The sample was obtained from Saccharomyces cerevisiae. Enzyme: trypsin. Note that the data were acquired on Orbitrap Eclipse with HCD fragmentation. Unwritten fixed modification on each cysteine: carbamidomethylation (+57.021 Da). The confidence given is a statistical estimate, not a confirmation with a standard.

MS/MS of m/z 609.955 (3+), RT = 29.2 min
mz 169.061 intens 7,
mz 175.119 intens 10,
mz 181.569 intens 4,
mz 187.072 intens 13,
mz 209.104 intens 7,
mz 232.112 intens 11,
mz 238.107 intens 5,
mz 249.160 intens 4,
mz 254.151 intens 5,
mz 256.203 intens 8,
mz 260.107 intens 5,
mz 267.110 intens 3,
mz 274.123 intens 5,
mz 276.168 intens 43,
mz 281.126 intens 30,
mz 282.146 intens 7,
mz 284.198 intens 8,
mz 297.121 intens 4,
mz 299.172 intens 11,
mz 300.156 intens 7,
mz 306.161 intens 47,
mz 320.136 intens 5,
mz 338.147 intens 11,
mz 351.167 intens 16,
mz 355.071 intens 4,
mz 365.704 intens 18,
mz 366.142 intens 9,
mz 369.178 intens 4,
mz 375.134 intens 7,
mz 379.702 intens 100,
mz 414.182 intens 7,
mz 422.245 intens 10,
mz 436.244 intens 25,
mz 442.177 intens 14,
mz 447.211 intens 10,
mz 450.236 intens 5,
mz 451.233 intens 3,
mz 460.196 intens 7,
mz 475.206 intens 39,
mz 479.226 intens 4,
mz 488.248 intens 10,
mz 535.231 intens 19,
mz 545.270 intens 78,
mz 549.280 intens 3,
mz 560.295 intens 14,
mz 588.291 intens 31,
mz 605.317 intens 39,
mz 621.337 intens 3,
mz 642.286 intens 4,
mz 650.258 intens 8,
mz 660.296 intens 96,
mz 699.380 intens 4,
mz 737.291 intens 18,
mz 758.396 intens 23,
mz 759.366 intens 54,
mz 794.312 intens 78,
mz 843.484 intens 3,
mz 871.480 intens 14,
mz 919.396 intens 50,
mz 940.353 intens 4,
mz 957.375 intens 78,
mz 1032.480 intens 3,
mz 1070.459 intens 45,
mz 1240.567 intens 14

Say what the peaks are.
175.119 [y1], 306.161 [y2], 535.231 [y4], 650.258 [y5], 737.291 [y6], 794.312 [y7], 957.375 [y8], 1070.459 [y9], 1240.567 [y10], 209.104 [b2], 338.147 [b3], 475.206 [b4], 238.107 [b4++], 588.291 [b5], 758.396 [b6], 379.702 [b6++], 871.480 [b7], 436.244 [b7++], 940.353 [y8-NH3], 320.136 [b3-H2O], 447.211 [a4], 560.295 [a5], 843.484 [a7], 256.203 [internal IK(+42.01)-CO], 267.110 [internal EH], 284.198 [internal IK(+42.01)], 451.233 [internal AEHI]

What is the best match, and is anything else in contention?
HAEHIK(+42.01)LYGSDNDMR
Assignment confidence: very high, 99%
Alternatives: n/a

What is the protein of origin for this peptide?
Glutamine synthetase (GLN1, P32288), residues 278 to 292.

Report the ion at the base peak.
The m/z 379.702 peak is b6++, meaning the first 6 residues (HAEHIK), charge 2+.